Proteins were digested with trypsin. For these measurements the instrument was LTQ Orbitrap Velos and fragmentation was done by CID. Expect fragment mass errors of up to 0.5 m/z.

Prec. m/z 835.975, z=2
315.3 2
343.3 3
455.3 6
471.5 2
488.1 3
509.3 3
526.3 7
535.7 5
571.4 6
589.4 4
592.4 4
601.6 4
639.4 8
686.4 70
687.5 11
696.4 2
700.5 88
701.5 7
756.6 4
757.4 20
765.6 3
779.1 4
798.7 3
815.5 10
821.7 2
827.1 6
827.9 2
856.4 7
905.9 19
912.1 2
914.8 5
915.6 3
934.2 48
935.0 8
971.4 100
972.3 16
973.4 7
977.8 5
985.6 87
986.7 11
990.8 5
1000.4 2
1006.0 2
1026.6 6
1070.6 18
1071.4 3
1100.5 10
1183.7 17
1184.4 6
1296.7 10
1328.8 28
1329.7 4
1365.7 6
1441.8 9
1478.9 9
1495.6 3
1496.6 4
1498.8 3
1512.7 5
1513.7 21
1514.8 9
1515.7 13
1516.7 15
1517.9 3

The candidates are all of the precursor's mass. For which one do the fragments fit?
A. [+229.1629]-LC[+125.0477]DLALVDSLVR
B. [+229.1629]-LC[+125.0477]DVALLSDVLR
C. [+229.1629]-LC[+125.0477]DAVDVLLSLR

C, sequence [+229.1629]-LC[+125.0477]DAVDVLLSLR.

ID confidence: very high
Ions assigned:
700.5	y6
815.5	y7 +D
985.6	y9 +AV
1100.5	y10 +D
1328.8	y11 +C[+125.0477]
343.3	b1 +[+229.1629]-L
571.4	b2 +C[+125.0477]
686.4	b3 +D
757.4	b4 +A
856.4	b5 +V
971.4	b6 +D
1070.6	b7 +V
1183.7	b8 +L
1296.7	b9 +L
1365.7	b10-18
1478.9	b11-18
315.3	a1
827.1	parent-18^2
687.5	b3 iso1
701.5	y6 iso1
972.3	b6 iso1
986.7	y9 iso1
1071.4	b7 iso1
1329.7	y11 iso1